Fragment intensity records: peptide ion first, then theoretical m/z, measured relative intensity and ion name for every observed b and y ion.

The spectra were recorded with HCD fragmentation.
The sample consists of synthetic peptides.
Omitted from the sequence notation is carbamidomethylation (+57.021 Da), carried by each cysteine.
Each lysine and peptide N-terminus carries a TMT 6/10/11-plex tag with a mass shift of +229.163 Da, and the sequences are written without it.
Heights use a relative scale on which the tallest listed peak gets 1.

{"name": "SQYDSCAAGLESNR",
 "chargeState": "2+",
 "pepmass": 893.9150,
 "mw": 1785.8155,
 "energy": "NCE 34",
 "peakList": [[175.119, 0.300, "y1"], [289.162, 0.070, "y2"], [317.202, 0.340, "b1"], [376.194, 0.440, "y3"], [445.261, 0.320, "b2"], [505.237, 0.100, "y4"], [608.324, 0.170, "b3"], [618.321, 0.060, "y5"], [675.342, 0.170, "y6"], [723.351, 1.000, "b4"], [746.379, 0.140, "y7"], [810.383, 0.100, "b5"], [817.416, 0.110, "y8"], [970.414, 0.120, "b6"], [977.447, 0.070, "y9"], [1041.451, 0.170, "b7"], [1064.479, 0.770, "y10"], [1112.488, 0.160, "b8"], [1169.509, 0.180, "b9"], [1179.506, 0.120, "y11"], [1282.594, 0.070, "b10"], [1342.569, 0.100, "y12"], [1411.636, 0.070, "b11"], [1470.628, 0.030, "y13"], [1612.711, 0.030, "b13"]]}

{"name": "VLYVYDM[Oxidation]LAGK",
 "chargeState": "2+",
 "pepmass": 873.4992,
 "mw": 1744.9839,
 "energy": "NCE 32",
 "peakList": [[329.239, 1.000, "b1"], [376.276, 0.550, "y1"], [433.297, 0.590, "y2"], [442.323, 0.950, "b2"], [504.334, 0.440, "y3"], [605.386, 0.930, "b3"], [617.418, 0.210, "y4"], [704.454, 0.790, "b4"], [764.454, 0.250, "y5"], [867.518, 0.260, "b5"], [879.481, 0.140, "y6"], [982.545, 0.650, "b6"], [1042.544, 0.250, "y7"], [1129.580, 0.080, "b7"], [1141.612, 0.160, "y8"], [1242.664, 0.060, "b8"], [1304.676, 0.200, "y9"], [1313.701, 0.090, "b9"], [1370.723, 0.060, "b10"], [1417.760, 0.210, "y10"]]}

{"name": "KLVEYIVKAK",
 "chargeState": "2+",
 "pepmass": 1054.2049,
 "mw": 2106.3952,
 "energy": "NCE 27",
 "peakList": [[376.276, 0.900, "y1"], [447.313, 0.530, "y2"], [587.428, 0.680, "b1"], [700.512, 0.520, "b2"], [799.581, 0.500, "b3"], [804.571, 0.720, "y3"], [831.052, 0.950, "b8^2"], [866.571, 1.000, "b9^2"], [903.639, 0.440, "y4"], [928.623, 0.590, "b4"], [1091.687, 0.280, "b5"], [1179.786, 0.390, "y6"], [1204.771, 0.360, "b6"], [1303.839, 0.520, "b7"], [1308.829, 0.370, "y7"], [1407.898, 0.290, "y8"], [1520.982, 0.230, "y9"]]}

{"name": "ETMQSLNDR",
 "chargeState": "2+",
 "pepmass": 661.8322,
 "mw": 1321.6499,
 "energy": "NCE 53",
 "peakList": [[175.119, 1.000, "y1"], [290.146, 0.090, "y2"], [359.213, 0.570, "b1"], [404.189, 0.060, "y3"], [460.260, 0.730, "b2"], [517.273, 0.040, "y4"], [591.301, 0.380, "b3"], [604.305, 0.040, "y5"], [719.360, 0.190, "b4"], [806.392, 0.030, "b5"]]}

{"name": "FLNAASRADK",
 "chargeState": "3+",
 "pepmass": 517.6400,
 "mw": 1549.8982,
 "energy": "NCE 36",
 "peakList": [[359.724, 0.070, "y4^2"], [376.276, 1.000, "y1"], [377.239, 0.260, "b1"], [403.240, 0.080, "y5^2"], [438.759, 0.050, "y6^2"], [474.277, 0.200, "y7^2"], [490.323, 0.340, "b2"], [491.303, 0.500, "y2"], [495.290, 0.390, "b7^2"], [530.809, 0.080, "b8^2"], [531.299, 0.300, "y8^2"], [562.340, 0.810, "y3"], [587.841, 0.520, "y9^2"], [588.322, 0.990, "b9^2"], [604.366, 0.690, "b3"], [675.403, 0.550, "b4"], [718.441, 0.050, "y4"], [746.440, 0.260, "b5"], [833.472, 0.090, "b6"], [947.547, 0.030, "y7"]]}

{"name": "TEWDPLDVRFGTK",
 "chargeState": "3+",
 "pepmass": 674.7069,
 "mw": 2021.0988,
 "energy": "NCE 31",
 "peakList": [[331.218, 0.020, "b1"], [376.276, 0.010, "y1"], [419.261, 0.010, "y5^2"], [460.260, 0.050, "b2"], [468.795, 1.000, "y6^2"], [526.309, 0.010, "y7^2"], [534.345, 0.030, "y3"], [631.377, 0.680, "y9^2"], [646.340, 0.020, "b3"], [671.354, 0.010, "b9^2"], [681.413, 0.040, "y4"], [761.367, 0.450, "b4"], [781.930, 0.020, "y11^2"], [846.451, 0.010, "y12^2"], [971.504, 0.010, "b6"], [1086.531, 0.240, "b7"]]}

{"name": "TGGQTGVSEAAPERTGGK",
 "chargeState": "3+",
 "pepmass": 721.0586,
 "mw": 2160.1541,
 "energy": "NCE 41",
 "peakList": [[331.218, 0.470, "b1"], [374.237, 0.550, "y5^2"], [376.276, 0.150, "y1"], [388.239, 0.200, "b2"], [433.297, 0.170, "y2"], [445.261, 0.290, "b3"], [487.285, 0.340, "y7^2"], [490.319, 0.560, "y3"], [522.804, 0.120, "y8^2"], [558.322, 1.000, "y9^2"], [573.319, 0.540, "b4"], [591.366, 0.730, "y4"], [622.843, 0.070, "y10^2"], [666.359, 0.210, "y11^2"], [674.367, 0.280, "b5"], [715.894, 0.060, "y12^2"], [731.389, 0.930, "b6"], [744.404, 0.220, "y13^2"], [747.467, 0.100, "y5"], [785.905, 0.110, "b14^2"], [794.928, 0.240, "y14^2"], [830.457, 0.530, "b7"], [858.958, 0.060, "y15^2"], [887.468, 0.200, "y16^2"], [915.979, 0.400, "y17^2"], [917.489, 0.170, "b8"], [973.563, 0.320, "y7"], [1044.600, 0.110, "y8"], [1046.532, 0.360, "b9"], [1115.637, 0.140, "y9"], [1117.569, 0.280, "b10"], [1188.606, 0.210, "b11"], [1244.680, 0.080, "y10"], [1331.712, 0.190, "y11"], [1487.802, 0.060, "y13"]]}

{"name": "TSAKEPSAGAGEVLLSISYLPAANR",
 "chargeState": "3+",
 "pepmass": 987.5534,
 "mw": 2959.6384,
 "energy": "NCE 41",
 "peakList": [[175.119, 0.190, "y1"], [289.162, 0.040, "y2"], [331.218, 0.100, "b1"], [360.199, 0.040, "y3"], [418.250, 0.080, "b2"], [423.776, 0.060, "b4^2"], [431.236, 0.030, "y4"], [488.297, 0.270, "b5^2"], [489.287, 0.080, "b3"], [528.289, 0.360, "y5"], [536.824, 0.050, "b6^2"], [546.296, 0.030, "y10^2"], [580.340, 0.170, "b7^2"], [615.858, 0.150, "b8^2"], [641.373, 0.110, "y6"], [644.369, 0.250, "b9^2"], [659.380, 0.010, "y12^2"], [679.888, 0.200, "b10^2"], [708.398, 0.340, "b11^2"], [772.920, 1.000, "b12^2"], [773.435, 0.590, "y14^2"], [804.436, 0.100, "y7"], [822.454, 0.360, "b13^2"], [846.545, 0.070, "b4"], [878.996, 0.150, "b14^2"], [891.468, 0.220, "y8"], [935.538, 0.030, "b15^2"], [975.588, 0.110, "b5"], [979.054, 0.010, "b16^2"], [1004.552, 0.100, "y9"], [1091.584, 0.240, "y10"], [1159.672, 0.020, "b7"], [1204.668, 0.140, "y11"], [1230.709, 0.020, "b8"], [1287.731, 0.020, "b9"], [1317.753, 0.090, "y12"], [1416.821, 0.040, "y13"], [1544.832, 0.020, "b12"], [1545.864, 0.020, "y14"], [1602.885, 0.020, "y15"], [1730.944, 0.010, "y17"], [1986.065, 0.010, "y20"]]}